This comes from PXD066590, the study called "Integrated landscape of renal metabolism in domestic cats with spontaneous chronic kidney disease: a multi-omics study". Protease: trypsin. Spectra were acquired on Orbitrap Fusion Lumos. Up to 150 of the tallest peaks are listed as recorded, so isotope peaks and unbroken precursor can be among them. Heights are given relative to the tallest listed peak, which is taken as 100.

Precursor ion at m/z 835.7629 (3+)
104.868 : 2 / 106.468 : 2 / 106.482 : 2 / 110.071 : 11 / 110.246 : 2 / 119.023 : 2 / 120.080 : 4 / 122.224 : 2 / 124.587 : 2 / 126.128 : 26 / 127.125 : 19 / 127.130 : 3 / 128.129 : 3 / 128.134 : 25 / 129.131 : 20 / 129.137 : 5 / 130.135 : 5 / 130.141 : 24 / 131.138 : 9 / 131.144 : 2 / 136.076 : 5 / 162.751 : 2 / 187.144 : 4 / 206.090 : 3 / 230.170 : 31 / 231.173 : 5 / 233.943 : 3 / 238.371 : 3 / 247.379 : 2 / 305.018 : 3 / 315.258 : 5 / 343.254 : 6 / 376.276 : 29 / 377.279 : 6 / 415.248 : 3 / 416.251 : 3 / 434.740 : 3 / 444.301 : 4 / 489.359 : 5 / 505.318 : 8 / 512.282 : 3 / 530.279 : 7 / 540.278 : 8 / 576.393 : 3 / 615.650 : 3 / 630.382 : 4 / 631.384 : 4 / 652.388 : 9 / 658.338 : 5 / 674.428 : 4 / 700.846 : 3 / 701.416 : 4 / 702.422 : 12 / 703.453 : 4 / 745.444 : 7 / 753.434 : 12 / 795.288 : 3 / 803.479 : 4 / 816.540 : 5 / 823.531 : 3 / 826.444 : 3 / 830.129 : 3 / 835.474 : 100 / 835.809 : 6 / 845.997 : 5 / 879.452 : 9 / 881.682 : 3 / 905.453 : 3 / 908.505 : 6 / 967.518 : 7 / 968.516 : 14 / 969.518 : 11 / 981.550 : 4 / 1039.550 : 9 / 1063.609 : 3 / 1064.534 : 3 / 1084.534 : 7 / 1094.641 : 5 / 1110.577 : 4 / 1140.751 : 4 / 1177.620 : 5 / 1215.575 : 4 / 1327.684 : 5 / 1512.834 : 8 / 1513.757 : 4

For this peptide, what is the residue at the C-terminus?
Lysine [K].

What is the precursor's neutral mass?
2504.267 Da, where the mass equals 3 times (m/z − 1.00728).

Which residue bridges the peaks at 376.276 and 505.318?
The spacing comes out at 129.042. That corresponds to glutamate (E), residue mass 129.043.

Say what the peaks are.
| m/z | ion |
|---|---|
| 110.071 | H immonium |
| 120.080 | F immonium |
| 126.128 | reporter ion |
| 127.125 | reporter ion |
| 127.130 | reporter ion |
| 128.129 | reporter ion |
| 128.134 | reporter ion |
| 129.131 | reporter ion |
| 129.137 | reporter ion |
| 130.135 | reporter ion |
| 130.141 | reporter ion |
| 131.138 | reporter ion |
| 131.144 | reporter ion |
| 230.170 | whole tag |
| 231.173 | whole tag isotope |
| 376.276 | y1 |
| 377.279 | y1 isotope |
| 505.318 | y2 |
| 512.282 | a5 |
| 540.278 | b5 |
| 652.388 | y3 |
| 753.434 | y4 |
| 879.452 | b8 |
| 1084.534 | y7 |
| 1177.620 | b11 |
| 1215.575 | y8 |

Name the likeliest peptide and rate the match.
* TTTHVPLELGQIMDSETFEK[TMT6plex] (99%)

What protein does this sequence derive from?
CAAX prenyl protease (ZMPSTE24, A0ABI8AC98), residues 47 to 66.